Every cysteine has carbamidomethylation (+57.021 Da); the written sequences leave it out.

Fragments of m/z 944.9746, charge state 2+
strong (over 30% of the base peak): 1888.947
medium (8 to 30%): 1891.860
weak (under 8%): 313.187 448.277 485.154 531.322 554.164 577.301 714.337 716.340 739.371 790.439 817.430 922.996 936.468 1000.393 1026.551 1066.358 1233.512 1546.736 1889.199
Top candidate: no reliable match

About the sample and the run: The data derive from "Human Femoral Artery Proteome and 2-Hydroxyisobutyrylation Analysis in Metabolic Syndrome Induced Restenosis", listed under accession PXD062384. The origin of the sample is Homo sapiens. Digest: trypsin. Data acquired on timsTOF Pro. The peak lists were processed by MaxQuant, which moves fragments of known charge to their 1+ m/z.